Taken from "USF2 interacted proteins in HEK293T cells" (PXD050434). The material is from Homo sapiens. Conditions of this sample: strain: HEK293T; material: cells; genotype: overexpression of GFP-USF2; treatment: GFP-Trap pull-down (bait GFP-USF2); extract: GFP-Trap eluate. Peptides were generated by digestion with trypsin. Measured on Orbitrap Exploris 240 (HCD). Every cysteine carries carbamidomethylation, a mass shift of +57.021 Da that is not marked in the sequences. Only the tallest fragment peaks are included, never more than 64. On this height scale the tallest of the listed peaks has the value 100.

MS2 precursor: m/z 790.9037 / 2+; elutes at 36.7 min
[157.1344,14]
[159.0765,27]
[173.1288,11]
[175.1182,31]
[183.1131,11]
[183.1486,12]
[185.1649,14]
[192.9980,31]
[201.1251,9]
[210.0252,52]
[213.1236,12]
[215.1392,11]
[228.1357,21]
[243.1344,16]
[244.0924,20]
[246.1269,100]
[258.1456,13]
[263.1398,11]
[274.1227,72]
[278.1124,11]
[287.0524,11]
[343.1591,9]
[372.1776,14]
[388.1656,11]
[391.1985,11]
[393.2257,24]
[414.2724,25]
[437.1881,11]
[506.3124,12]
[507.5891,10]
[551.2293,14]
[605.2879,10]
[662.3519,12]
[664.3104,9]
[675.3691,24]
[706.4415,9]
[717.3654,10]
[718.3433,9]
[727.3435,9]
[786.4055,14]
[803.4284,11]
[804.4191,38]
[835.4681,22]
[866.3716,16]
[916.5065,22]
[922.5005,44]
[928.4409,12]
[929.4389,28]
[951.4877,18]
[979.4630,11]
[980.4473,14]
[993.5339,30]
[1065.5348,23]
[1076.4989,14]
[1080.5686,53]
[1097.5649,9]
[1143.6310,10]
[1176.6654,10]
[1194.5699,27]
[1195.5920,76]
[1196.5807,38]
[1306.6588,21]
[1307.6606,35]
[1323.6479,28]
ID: SAVQDSASESLIAFR (firm, 99%)
PTMs: none
Chemical formula: C67H109N19O25
Calculated mass: 1579.7842 Da
Precursor error: +5.5 ppm
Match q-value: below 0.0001
Observed mass: 1579.793 Da
Residues the ladder does not order: S1-A2, E9-L11, A13-F14
Marked peaks:
[157.1344,14] <none>
[159.0765,27] <b2>
[173.1288,11] <none>
[175.1182,31] <y1>
[183.1131,11] <none>
[183.1486,12] <none>
[185.1649,14] <none>
[192.9980,31] <none>
[201.1251,9] <none>
[210.0252,52] <none>
[213.1236,12] <none>
[215.1392,11] <none>
[228.1357,21] <none>
[243.1344,16] <none>
[244.0924,20] <none>
[246.1269,100] <none>
[258.1456,13] <b3>
[263.1398,11] <none>
[274.1227,72] <none>
[278.1124,11] <none>
[287.0524,11] <none>
[343.1591,9] <VQD internal>
[372.1776,14] <none>
[388.1656,11] <none>
[391.1985,11] <none>
[393.2257,24] <y3>
[414.2724,25] <none>
[437.1881,11] <none>
[506.3124,12] <y4>
[507.5891,10] <none>
[551.2293,14] <none>
[605.2879,10] <none>
[662.3519,12] <none>
[664.3104,9] <none>
[675.3691,24] <none>
[706.4415,9] <none>
[717.3654,10] <none>
[718.3433,9] <none>
[727.3435,9] <none>
[786.4055,14] <none>
[803.4284,11] <none>
[804.4191,38] <none>
[835.4681,22] <y7>
[866.3716,16] <none>
[916.5065,22] <none>
[922.5005,44] <y8>
[928.4409,12] <none>
[929.4389,28] <none>
[951.4877,18] <none>
[979.4630,11] <none>
[980.4473,14] <none>
[993.5339,30] <y9>
[1065.5348,23] <none>
[1076.4989,14] <none>
[1080.5686,53] <y10>
[1097.5649,9] <none>
[1143.6310,10] <none>
[1176.6654,10] <none>
[1194.5699,27] <none>
[1195.5920,76] <y11>
[1196.5807,38] <none>
[1306.6588,21] <none>
[1307.6606,35] <none>
[1323.6479,28] <y12>